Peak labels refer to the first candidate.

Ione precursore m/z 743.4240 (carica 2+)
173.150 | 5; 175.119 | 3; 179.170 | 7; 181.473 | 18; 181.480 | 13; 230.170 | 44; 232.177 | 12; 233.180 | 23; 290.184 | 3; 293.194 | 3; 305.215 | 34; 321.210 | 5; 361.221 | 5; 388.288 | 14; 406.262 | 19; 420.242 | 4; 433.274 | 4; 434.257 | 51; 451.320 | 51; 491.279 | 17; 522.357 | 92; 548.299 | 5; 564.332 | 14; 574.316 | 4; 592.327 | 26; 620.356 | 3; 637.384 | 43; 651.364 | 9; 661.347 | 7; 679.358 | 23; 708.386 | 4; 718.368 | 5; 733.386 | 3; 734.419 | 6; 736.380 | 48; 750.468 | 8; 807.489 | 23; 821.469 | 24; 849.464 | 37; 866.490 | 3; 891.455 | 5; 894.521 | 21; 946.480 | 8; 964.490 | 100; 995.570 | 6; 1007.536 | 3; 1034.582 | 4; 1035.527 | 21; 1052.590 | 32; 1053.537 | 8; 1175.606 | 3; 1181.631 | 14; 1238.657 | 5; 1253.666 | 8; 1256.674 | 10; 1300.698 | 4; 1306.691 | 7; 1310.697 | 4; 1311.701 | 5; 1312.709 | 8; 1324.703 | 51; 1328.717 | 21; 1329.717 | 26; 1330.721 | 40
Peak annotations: 451.320 -> y1 | 522.357 -> y2 | 637.384 -> y3 | 750.468 -> y4 | 807.489 -> y5 | 894.521 -> y6 | 995.570 -> y7 | 1052.590 -> y8 | 434.257 -> b1 | 491.279 -> b2 | 592.327 -> b3 | 679.358 -> b4 | 736.380 -> b5 | 849.464 -> b6 | 964.490 -> b7 | 1035.527 -> b8 | 620.356 -> y3-NH3 | 1034.582 -> y8-H2O | 574.316 -> b3-H2O | 661.347 -> b4-H2O | 718.368 -> b5-H2O | 946.480 -> b7-H2O | 406.262 -> a1 | 564.332 -> a3 | 651.364 -> a4 | 708.386 -> a5 | 821.469 -> a6 | 1007.536 -> a8 | 734.419 -> precursor-H2O(2+) | 305.215 -> intact tag
Ranked matches: {"[+304.2071]-EGTSGIDAK[+304.2071]": "near certain, 99%"}
Mods: a TMTpro tag on the N-terminus and a TMTpro tag on K9
Formula: C51[13C]14H110N12[15N]4O22
Precursor error: +0.2 ppm
Bonds covered: 8 of 8
Measured neutral mass: 1484.833 Da
Peptide ends: one end was not made by the enzyme

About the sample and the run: Species listed for the study: Homo sapiens and Mus musculus. The study tests whether the enzyme PCMT1 forms the C-terminal cyclic imide degron recognised by cereblon (CRBN), and how PCMT1 and CRBN regulate substrates such as GLUL and PPA1. The deposited runs are high-pH fractions of one TMT-multiplexed proteome of hippocampus from wild-type and Crbn knockout mice, with 4 mice per genotype. Recorded for this sample: run type: fraction series; material: hippocampus; tmt channels: wild type and Crbn knockout mice (4 each); fraction: 14. The peptides come from proteins digested with trypsin. Instrument: Orbitrap Eclipse, HCD.